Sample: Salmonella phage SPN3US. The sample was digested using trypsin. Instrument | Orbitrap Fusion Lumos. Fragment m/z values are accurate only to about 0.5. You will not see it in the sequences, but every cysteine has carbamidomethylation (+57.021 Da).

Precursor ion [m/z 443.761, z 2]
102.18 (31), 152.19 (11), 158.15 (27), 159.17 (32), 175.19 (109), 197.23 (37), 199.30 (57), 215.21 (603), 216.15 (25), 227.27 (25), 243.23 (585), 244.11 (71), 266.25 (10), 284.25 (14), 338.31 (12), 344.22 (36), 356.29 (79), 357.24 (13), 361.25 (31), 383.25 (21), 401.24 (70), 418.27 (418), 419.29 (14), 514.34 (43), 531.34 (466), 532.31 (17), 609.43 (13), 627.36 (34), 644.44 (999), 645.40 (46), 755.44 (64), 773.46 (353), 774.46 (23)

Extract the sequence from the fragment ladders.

The neutral mass is 885.507 Da for the 2+ precursor at m/z 443.761.

From a start of water plus a proton (19.018), the y ions read from the C-terminal end:
y1 175.19: +156.17 = R
y2 361.25: +186.06 = W
y3 418.27: +57.02 = G
y4 531.34: +113.07 = L/I
y5 644.44: +113.10 = L/I
y6 773.46: +129.02 = E
Difference between MH+ and the last y ion: 113.05 = L/I

With a proton (1.007) as the starting point, the b ladder from the N-terminus reads:
b2 243.23: +242.22 = a gap that may be E + L/I, or K/Q + N (this step gives no order)
b3 356.29: +113.06 = L/I

The spectrum matches LELLGWR, whose calculated mass is 885.507 Da. The mass differences alone cannot distinguish L from I.

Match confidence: 99%
Fragment matches:
y1-NH3: 158.15
imm(W): 159.17
y1: 175.19
a2: 215.21
b2: 243.23
y2-NH3: 344.22
b3: 356.29
b3 iso1: 357.24
y2: 361.25
y3-NH3: 401.24
y3: 418.27
y3 iso1: 419.29
y4-NH3: 514.34
y4: 531.34
y4 iso1: 532.31
y5-NH3: 627.36
y5: 644.44
y5 iso1: 645.40
y6-H2O: 755.44
y6: 773.46
y6 iso1: 774.46